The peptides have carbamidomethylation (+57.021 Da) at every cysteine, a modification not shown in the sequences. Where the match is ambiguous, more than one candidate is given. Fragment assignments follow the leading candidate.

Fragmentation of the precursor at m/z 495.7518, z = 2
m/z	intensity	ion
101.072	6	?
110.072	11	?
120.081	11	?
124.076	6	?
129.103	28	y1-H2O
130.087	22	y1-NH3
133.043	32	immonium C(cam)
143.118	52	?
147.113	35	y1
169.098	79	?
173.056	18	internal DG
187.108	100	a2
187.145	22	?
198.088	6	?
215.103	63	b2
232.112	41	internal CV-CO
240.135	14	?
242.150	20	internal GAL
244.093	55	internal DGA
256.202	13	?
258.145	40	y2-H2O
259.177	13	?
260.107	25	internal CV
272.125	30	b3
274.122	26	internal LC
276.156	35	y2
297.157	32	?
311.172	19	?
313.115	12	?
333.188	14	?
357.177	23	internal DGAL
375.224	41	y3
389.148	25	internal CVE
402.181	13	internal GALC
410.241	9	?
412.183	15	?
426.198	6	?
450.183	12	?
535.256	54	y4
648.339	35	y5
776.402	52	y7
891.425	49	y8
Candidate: VDGALCVEK
Match probability: 0.99
Mods: only the fixed ones
Monoisotopic mass: 989.4852 Da
Error: +3.9 ppm
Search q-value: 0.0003
From protein: Hemopexin (HPX, F6X1I8)
Residues whose order the peaks leave open: none

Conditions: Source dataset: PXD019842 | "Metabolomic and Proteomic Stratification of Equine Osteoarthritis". The sample was sourced from Equus caballus. Sample details: material: synovial fluid; extract: native (no depletion). Proteolytic enzyme: trypsin. Analysis was carried out on Q Exactive.